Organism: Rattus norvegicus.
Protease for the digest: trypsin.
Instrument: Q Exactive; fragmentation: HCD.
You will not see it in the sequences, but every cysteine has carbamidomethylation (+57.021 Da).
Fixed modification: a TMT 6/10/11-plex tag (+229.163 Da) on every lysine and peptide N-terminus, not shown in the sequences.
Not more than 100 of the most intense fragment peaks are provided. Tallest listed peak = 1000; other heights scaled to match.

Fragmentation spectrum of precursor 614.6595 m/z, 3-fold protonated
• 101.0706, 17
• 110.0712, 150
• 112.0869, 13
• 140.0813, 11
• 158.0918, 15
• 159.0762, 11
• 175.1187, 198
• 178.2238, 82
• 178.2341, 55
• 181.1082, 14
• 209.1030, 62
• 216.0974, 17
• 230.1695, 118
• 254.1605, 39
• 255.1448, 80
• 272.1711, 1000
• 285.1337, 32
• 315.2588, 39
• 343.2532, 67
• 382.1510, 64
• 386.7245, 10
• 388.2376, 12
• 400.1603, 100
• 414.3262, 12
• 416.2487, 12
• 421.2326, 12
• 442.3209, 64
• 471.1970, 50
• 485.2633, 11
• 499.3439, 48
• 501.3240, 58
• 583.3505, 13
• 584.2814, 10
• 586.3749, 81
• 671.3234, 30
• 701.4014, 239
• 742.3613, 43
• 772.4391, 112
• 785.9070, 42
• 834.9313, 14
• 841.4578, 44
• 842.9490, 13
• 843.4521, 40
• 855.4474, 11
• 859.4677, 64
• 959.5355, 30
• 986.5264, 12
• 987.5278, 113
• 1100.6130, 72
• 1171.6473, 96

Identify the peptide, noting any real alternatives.
IVGSN[+0.9840]ASQLAHFDPR
Chance of being right: 0.99

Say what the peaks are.
272.1711 y(2) | 701.4014 b(5) | 175.1187 y(1) | 110.0712 imm H | 230.1695 cleaved tag | 987.5278 b(8) | 772.4391 b(6) | 400.1603 HFD internal | 1171.6473 b(10) | 586.3749 b(4) | 255.1448 y(2)-NH3 | 1100.6130 b(9) | 343.2532 b(1) | 442.3209 b(2) | 859.4677 b(7) | 209.1030 AH internal | 471.1970 AHFD internal | 499.3439 b(3) | 841.4578 b(7)-H2O | 742.3613 y(6) | 785.9070 b(13)++ | 315.2588 a(1) | 254.1605 y(2)-H2O | 285.1337 HF internal | 959.5355 a(8) | 671.3234 y(5) | 101.0706 imm Q | 216.0974 SQ internal | 158.0918 y(1)-NH3 | 181.1082 AH-CO internal | 112.0869 imm R-NH3 | 414.3262 a(2) | 855.4474 y(7) | 159.0762 AS internal

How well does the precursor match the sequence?
Calculated m/z: 614.6618; error: -3.7 ppm.

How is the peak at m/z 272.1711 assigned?
m/z 272.1711: y(2), the last 2 residues (PR), charge 1+.

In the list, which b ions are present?
b1, b2, b3, b4, b5, b6, b7, b8, b9, b10 and b13.